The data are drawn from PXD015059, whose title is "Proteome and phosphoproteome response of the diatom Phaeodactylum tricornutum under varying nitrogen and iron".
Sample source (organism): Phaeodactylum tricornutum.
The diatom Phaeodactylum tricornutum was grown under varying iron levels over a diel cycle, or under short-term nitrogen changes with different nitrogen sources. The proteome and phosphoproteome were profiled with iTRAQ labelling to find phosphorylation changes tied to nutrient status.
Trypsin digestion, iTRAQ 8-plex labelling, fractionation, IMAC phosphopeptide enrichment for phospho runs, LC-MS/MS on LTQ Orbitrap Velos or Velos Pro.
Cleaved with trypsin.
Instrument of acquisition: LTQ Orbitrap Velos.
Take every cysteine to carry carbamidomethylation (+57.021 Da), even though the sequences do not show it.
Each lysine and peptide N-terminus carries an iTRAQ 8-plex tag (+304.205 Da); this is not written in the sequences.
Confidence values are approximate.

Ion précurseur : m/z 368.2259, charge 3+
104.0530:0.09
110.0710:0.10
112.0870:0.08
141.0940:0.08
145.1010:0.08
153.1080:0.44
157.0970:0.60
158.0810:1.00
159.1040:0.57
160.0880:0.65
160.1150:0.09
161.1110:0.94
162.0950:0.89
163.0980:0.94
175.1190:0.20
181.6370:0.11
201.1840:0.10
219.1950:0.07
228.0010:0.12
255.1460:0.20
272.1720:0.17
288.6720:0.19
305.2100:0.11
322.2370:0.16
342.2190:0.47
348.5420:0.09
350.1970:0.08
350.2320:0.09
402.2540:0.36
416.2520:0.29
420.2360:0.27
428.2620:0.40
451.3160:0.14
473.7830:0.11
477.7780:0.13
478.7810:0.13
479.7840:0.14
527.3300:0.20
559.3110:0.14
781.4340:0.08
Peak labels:
  175.1190 y1
  272.1720 y2
  428.2620 y4
  527.3300 y5
  342.2190 y6(2+)
  420.2360 b1
  288.6720 b2(2+)
  416.2520 b5(2+)
  255.1460 y2-17
  559.3110 b2-17
  112.0870 immonium R-17
  305.2100 whole tag
Suggested sequence: DRVGVPR
Confidence: 99%
Modified residues: only the fixed ones
Precursor mass error: -0.2 ppm
Cleavages seen: 5 of 6
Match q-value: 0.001
Protein: Glutathione S-transferase (PTTT1_LOCUS6685, A0A8J9X3F9)
Taxon: Phaeodactylum tricornutum
Precursor neutral mass: 1101.656 Da
Residues whose order the peaks leave open: G4-V5